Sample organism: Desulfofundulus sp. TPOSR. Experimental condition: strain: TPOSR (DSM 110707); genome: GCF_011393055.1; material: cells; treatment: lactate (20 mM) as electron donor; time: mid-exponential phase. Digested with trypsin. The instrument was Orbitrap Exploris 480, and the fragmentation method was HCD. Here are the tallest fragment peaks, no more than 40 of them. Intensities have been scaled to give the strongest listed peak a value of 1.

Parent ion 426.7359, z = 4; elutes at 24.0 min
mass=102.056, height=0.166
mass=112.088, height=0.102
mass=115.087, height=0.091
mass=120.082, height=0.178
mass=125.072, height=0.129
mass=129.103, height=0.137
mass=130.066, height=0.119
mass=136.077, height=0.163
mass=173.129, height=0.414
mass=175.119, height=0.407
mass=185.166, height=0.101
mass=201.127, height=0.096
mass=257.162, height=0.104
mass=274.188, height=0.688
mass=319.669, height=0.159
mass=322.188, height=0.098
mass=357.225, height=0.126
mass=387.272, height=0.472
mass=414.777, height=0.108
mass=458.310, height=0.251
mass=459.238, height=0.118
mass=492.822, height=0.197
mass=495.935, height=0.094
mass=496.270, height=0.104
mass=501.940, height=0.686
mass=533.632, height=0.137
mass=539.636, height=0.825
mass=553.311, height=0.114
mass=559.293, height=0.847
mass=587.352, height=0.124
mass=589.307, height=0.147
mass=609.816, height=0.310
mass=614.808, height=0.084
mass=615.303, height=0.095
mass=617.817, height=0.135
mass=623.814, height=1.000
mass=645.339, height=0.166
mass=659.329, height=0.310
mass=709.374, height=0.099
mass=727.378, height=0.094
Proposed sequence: SLRLGGDRFDEAIVR
P(correct): 0.99
Could also be: none
Modified residues: none
Molecular formula: C73H122N24O23
Calculated monoisotopic mass: 1702.9115 Da
Error: +1.8 ppm
Intensity explained: 74%
From protein: Cell shape-determining protein MreB (mreB, A0A1M6HPR8)
Residues: 176-190
Fragment matches: b11++ = 623.81 | b10++ = 559.29 | y14+++ = 539.64 | y2 = 274.19 | y13+++ = 501.94 | y3 = 387.27 | a2 = 173.13 | y1 = 175.12 | b12++ = 659.33 | y4 = 458.31 | imm F = 120.08 | imm E = 102.06 | y10++ = 589.31 | y11++ = 617.82 | b3 = 357.23 | y5 = 587.35 | y2-NH3 = 257.16 | imm R-NH3 = 112.09 | b2 = 201.13 | b11-NH3++ = 615.30 | b11-H2O++ = 614.81